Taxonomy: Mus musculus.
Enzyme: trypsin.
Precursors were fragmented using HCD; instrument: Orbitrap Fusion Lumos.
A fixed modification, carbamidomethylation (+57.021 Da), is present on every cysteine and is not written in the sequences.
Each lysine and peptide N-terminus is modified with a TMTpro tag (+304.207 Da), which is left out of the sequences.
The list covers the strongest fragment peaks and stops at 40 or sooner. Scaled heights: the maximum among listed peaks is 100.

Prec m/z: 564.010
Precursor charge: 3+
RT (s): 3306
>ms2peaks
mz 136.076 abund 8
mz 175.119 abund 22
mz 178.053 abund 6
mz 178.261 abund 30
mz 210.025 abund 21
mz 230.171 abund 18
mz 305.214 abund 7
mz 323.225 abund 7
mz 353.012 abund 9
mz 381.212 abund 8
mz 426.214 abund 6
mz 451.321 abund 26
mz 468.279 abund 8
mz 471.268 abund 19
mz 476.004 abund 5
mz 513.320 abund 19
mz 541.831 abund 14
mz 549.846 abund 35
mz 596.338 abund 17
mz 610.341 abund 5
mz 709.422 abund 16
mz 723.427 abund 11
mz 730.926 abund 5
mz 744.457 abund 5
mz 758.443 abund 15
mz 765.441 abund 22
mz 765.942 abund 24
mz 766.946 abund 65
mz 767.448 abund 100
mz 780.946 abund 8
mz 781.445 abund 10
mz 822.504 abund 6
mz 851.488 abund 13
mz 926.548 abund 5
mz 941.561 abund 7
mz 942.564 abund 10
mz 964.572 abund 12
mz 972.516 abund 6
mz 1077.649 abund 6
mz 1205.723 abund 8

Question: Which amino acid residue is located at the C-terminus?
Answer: It is arginine (R).

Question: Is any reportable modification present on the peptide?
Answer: No reportable modification.

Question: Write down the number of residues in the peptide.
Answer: The peptide has 11 residues.

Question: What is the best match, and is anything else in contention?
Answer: YQLLQLRPAQR
Certainty: 0.99
Lower-ranked matches: n/a

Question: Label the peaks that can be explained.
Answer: 175.119 is y1, 471.268 is y4, 468.279 is b1, 596.338 is b2, 709.422 is b3, 822.504 is b4, 610.341 is y5-NH3, 723.427 is y6-NH3, 851.488 is y7-NH3, 964.572 is y8-NH3, 1077.649 is y9-NH3, 1205.723 is y10-NH3, 136.076 is imm Y, 305.214 is tag ion

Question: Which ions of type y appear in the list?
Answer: y1 and y4.

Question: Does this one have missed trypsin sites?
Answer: No missed sites.